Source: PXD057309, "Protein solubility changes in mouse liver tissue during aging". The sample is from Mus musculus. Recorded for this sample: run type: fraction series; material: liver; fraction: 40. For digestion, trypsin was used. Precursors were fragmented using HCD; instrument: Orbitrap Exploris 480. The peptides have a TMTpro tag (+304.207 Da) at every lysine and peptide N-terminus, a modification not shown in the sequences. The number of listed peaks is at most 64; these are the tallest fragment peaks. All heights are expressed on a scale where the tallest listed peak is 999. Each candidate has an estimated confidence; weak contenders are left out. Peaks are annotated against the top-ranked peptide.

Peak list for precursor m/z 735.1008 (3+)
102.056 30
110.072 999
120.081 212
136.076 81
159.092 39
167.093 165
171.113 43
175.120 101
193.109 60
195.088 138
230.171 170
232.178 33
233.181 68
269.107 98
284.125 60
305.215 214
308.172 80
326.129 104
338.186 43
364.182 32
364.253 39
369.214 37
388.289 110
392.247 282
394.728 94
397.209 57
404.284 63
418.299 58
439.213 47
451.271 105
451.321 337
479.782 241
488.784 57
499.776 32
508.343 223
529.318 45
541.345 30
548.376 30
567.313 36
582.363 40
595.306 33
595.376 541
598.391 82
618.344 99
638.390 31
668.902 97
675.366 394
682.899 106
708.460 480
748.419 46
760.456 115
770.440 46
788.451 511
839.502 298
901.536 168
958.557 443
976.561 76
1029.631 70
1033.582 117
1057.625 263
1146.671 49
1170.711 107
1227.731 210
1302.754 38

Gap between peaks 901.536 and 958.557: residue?
The interval measures 57.021 and matches glycine (G), residue mass 57.021.

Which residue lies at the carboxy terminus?
Residue: lysine (K).

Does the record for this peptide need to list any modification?
No.

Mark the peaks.
451.321 is y1 +K | 508.343 is y2 +G | 595.376 is y3 +S | 708.460 is y4 +L | 839.502 is y5 +M | 976.561 is y6 +H | 488.784 is y6^2 | 1033.582 is y7 +G | 1146.671 is y8 +L | 1302.754 is y10 +GV | 529.318 is y13^3 +GLL | 392.247 is b1 +S | 618.344 is b3 +PE | 675.366 is b4 +G | 788.451 is b5 +L | 901.536 is b6 +L | 958.557 is b7 +G | 1057.625 is b8 +V | 1170.711 is b9 +L | 1227.731 is b10 +G | 682.899 is b11^2 +H | 748.419 is b12^2 +M | 479.782 is y6-H2O^2 | 770.440 is b5-H2O | 364.253 is a1 | 760.456 is a5 | 1029.631 is a8 | 167.093 is int(GH-CO) | 171.113 is int(GL) | 195.088 is int(GH) | 269.107 is int(HM) | 284.125 is int(PEG) | 308.172 is int(LGH) | 326.129 is int(GHM) | 397.209 is int(PEGL) | 439.213 is int(LGHM) | 567.313 is int(PEGLLG) | 102.056 is imm E | 110.072 is imm H | 305.215 is intact tag

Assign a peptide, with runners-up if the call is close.
SPEGLLGVLGHMLSGK
Probability: 99%